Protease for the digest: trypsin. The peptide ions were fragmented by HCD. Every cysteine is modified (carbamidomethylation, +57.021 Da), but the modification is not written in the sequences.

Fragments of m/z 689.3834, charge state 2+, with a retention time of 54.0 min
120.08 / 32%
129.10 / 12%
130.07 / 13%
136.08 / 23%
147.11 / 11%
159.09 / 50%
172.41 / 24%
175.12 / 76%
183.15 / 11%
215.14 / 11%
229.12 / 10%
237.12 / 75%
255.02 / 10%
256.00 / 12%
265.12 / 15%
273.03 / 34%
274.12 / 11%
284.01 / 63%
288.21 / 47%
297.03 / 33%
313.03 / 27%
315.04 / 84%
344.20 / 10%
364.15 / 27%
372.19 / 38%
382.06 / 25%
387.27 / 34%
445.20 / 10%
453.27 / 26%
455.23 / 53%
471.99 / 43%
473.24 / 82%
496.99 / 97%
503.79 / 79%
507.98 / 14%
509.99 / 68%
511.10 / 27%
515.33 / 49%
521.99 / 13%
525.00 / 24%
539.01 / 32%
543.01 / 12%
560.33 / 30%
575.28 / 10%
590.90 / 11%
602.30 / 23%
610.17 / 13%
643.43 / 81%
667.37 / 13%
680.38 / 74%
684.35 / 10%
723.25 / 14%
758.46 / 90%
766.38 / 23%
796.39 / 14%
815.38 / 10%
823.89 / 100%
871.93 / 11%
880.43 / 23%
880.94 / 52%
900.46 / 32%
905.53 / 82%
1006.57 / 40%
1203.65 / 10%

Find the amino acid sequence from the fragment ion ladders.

The precursor ion (m/z 689.3834, charge 2+) has a neutral mass of 1376.752 Da.

Reading the y ions from the C-terminus, with water plus a proton (19.018) as the start:
y1 175.12: +156.10 = R
y2 288.21: +113.09 = L/I
y3 387.27: +99.06 = V
y4 515.33: +128.06 = Q
y5 643.43: +128.10 = K
y6 758.46: +115.03 = D
y7 905.53: +147.07 = F
y8 1006.57: +101.04 = T
Final y -> MH+: 371.19 = an open gap

b series read N-terminus first; origin at a proton (1.007):
b? 372.19: +371.18 = an open gap
b? 473.24: +101.05 = T
b? 1203.65: +730.41 = an open gap
How far from the last b ion to MH+ minus water? 156.10 = R

The steps fix [gap 371.18]TFDKQVLR, where a mass stands for residues that they leave open. L stands for leucine or isoleucine, which have the same mass.

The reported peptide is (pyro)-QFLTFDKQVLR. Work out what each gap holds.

- (pyro)-QFL: calculated 371.185, observed 371.18
Calculated mass 1376.745 Da; observed 1376.752 Da.

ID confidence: 99%
Marked peaks:
y6	758.46
b4	473.24
y7	905.53
y5	643.43
y8^2+	503.79
y1	175.12
prec-18^2+	680.38
b4-18	455.23
y4	515.33
y2	288.21
y8	1006.57
b3	372.19
y3	387.27
Imm-F	120.08
y9^2+	560.33
internal-TFD	364.15
y7^2+	453.27
b5-18	602.30
internal-LT	215.14
a3	344.20
b10	1203.65